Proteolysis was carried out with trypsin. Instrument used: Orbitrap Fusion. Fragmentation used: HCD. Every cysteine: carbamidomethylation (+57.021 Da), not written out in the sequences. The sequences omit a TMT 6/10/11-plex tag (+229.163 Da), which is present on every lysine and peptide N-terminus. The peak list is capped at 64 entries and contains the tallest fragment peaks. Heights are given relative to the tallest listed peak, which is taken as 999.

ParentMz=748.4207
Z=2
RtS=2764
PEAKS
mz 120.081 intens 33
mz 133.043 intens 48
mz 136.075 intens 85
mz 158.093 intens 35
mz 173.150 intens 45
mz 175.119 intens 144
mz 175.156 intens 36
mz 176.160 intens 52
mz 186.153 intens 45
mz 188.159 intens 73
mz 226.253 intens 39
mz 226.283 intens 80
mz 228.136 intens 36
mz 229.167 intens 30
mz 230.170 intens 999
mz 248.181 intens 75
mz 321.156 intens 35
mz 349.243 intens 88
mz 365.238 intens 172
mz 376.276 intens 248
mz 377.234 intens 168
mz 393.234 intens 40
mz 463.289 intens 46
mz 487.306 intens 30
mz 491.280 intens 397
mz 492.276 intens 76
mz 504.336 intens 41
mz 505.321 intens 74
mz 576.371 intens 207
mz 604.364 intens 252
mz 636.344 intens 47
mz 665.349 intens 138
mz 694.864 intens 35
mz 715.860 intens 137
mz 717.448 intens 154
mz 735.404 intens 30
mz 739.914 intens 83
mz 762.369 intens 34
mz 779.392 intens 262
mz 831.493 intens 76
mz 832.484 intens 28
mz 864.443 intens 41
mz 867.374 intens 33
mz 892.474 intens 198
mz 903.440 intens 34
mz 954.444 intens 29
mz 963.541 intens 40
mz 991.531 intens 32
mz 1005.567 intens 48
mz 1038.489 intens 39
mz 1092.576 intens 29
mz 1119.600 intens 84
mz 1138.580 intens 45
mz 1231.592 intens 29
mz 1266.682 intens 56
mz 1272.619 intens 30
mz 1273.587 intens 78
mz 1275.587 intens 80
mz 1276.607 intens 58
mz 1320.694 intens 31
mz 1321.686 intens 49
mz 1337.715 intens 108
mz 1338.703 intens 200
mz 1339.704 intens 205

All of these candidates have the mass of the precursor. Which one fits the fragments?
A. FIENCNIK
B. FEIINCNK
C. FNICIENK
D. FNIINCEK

D
Matched b and y fragment ions: 3 for A, 3 for B, 7 for C and 13 for D.

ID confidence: confident
Annotation: 376.28 -> y1 +K, 505.32 -> y2 +E, 665.35 -> y3 +C, 779.39 -> y4 +N, 892.47 -> y5 +I, 1005.57 -> y6 +I, 1119.60 -> y7 +N, 377.23 -> b1 +F, 491.28 -> b2 +N, 604.36 -> b3 +I, 717.45 -> b4 +I, 831.49 -> b5 +N, 991.53 -> b6 +C, 487.31 -> y2-H2O, 762.37 -> y4-NH3, 349.24 -> a1, 463.29 -> a2, 576.37 -> a3, 739.91 -> p-NH3^2+, 228.14 -> int NI, 120.08 -> imm(F), 133.04 -> imm(C(cam)), 230.17 -> cleaved tag